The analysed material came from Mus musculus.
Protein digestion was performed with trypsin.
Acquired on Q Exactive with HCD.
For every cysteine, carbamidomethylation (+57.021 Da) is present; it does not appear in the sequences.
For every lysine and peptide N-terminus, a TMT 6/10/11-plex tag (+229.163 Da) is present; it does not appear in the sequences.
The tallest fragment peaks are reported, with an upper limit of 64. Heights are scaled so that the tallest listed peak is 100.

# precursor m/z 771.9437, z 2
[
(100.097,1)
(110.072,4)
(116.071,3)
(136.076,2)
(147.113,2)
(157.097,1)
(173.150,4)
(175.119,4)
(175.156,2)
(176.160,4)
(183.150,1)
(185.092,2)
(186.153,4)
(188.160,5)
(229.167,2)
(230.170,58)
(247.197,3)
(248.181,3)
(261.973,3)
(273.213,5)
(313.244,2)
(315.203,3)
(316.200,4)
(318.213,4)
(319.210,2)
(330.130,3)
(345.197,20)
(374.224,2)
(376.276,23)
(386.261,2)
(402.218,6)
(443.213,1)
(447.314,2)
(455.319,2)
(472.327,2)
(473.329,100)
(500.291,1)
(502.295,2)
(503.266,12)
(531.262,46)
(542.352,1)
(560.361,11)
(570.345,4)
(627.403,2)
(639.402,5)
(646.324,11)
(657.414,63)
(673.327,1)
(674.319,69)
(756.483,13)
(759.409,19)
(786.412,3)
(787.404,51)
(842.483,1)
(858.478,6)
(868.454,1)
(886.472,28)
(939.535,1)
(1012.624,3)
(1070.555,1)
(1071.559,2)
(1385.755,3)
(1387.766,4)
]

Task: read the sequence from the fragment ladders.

Precursor at m/z 771.9437 and 2+, hence neutral mass 1541.873 Da.

The y-ion series, read from the C-terminus, with a start of 19.018 (water plus a proton):
y1 376.276: +357.258 = K(+229.16)
y2 473.329: +97.053 = P
y3 560.361: +87.032 = S
y4 657.414: +97.053 = P
y5 756.483: +99.069 = V
y 1012.624: +256.141 = a gap (residues unknown)
Remaining mass between the last y ion and MH+: 530.26 = a gap that may be D + W, after taking off the terminal +229.16 (this step gives no order)

From the N-terminus, the b series, with one proton (1.007) as its origin:
b1 345.197: +344.190 = D with the terminal +229.16
b2 402.218: +57.021 = G
b3 531.262: +129.044 = E
b4 674.319: +143.057 = E(+14.02)
b5 787.404: +113.085 = L/I
b6 886.472: +99.068 = V
b8 1070.555: +184.083 = a gap that may be P + S (this step gives no order)
From: last b ion; to: whole peptide (MH+ - H2O); difference: 454.31 = a gap that may be K(+229.16) + P (this step gives no order)

For the matched peptide, DGEE[Methyl]IVPSPK, the calculated mass is 1541.871 Da. Note that the steps do not separate L from I.

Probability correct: 90%
Fragment annotation:
157.097,int. PS-CO
185.092,int. PS
230.170,tag ion
330.130,int. GEE[Methyl]
345.197,b1
374.224,a2
376.276,y1
402.218,b2
443.213,int. GEE[Methyl]I
455.319,y2-H2O
473.329,y2
503.266,a3
531.262,b3
542.352,y3-H2O
560.361,y3
639.402,y4-H2O
646.324,a4
657.414,y4
674.319,b4
756.483,y5
759.409,a5
787.404,b5
858.478,a6
868.454,b6-H2O
886.472,b6
1012.624,y7
1070.555,b8